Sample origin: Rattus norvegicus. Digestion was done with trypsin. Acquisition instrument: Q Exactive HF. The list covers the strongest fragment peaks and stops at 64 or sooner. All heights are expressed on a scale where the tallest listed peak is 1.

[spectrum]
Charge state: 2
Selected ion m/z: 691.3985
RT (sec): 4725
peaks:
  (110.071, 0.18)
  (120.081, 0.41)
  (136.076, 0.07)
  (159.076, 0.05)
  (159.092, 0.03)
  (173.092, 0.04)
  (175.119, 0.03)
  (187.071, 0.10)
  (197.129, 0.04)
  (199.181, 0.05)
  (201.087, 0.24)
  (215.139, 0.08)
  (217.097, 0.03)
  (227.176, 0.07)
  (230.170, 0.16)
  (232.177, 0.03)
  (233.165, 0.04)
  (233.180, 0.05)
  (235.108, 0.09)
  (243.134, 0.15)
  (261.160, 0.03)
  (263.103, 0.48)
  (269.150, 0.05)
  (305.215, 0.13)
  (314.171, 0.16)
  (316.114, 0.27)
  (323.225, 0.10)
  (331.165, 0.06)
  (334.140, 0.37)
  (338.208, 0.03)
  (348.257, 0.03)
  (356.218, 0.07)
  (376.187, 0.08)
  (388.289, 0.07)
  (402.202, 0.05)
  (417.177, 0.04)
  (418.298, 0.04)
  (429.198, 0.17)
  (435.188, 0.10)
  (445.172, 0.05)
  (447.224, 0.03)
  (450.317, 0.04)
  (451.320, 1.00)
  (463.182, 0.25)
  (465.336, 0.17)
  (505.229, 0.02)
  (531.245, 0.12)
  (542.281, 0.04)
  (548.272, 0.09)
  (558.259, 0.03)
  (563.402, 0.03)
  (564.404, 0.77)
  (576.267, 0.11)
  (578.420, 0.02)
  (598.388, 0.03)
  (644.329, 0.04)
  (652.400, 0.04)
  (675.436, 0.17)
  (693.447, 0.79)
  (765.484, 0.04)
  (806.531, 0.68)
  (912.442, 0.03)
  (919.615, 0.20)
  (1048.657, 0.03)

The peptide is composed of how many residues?
It contains 9 residues.

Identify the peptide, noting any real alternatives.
{"FDAELLEIK(+304.21)": 0.99}

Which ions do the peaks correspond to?
| m/z | ion |
|---|---|
| 120.081 | F immonium |
| 159.076 | DA-CO internal |
| 173.092 | AE-CO internal |
| 187.071 | DA internal |
| 199.181 | LL-CO internal |
| 201.087 | AE internal |
| 215.139 | EL-CO internal |
| 227.176 | LL internal |
| 235.108 | a(2) |
| 243.134 | EL internal |
| 263.103 | b(2) |
| 305.215 | intact tag |
| 314.171 | AEL internal |
| 316.114 | DAE internal |
| 334.140 | b(3) |
| 338.208 | ELL-H2O internal |
| 356.218 | ELL internal |
| 429.198 | DAEL internal |
| 435.188 | a(4) |
| 445.172 | b(4)-H2O |
| 451.320 | y(1) |
| 463.182 | b(4) |
| 548.272 | a(5) |
| 558.259 | b(5)-H2O |
| 564.404 | y(2) |
| 576.267 | b(5) |
| 675.436 | y(3)-H2O |
| 693.447 | y(3) |
| 806.531 | y(4) |
| 919.615 | y(5) |
| 1048.657 | y(6) |

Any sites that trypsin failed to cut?
No missed cleavages.

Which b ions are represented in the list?
b2, b3, b4 and b5.